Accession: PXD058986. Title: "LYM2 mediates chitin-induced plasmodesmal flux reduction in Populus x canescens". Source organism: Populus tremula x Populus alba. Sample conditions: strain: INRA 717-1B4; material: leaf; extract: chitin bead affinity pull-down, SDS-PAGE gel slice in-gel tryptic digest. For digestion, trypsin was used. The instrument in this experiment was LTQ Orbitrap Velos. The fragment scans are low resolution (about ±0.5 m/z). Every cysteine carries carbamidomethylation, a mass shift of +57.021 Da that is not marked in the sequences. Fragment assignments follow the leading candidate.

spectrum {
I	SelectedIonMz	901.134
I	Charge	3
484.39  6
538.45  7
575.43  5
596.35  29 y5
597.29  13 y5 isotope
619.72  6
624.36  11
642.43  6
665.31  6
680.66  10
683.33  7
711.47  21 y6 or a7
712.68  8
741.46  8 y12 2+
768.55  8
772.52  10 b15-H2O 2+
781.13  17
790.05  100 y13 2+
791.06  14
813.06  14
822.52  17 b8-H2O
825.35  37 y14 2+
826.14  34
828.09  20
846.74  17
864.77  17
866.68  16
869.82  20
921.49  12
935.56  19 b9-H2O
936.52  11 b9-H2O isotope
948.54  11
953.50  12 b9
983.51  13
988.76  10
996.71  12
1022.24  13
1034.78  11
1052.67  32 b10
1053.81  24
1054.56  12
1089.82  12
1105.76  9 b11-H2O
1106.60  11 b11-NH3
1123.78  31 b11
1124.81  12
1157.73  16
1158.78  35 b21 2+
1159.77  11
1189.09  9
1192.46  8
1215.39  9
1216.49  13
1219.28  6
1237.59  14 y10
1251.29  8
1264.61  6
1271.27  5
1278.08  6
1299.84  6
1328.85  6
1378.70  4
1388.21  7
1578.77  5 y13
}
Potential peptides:
1. LVIQIDGTIVAPDEPENWDPNLPR, 0.90
Formula: C121H189N31O39
Matched intensity: 44%
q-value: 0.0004
Observed mass: 2700.380 Da
Residues the ladder does not order: L1-I9, D13-E14, P15-D19, P20-N21, L22-R24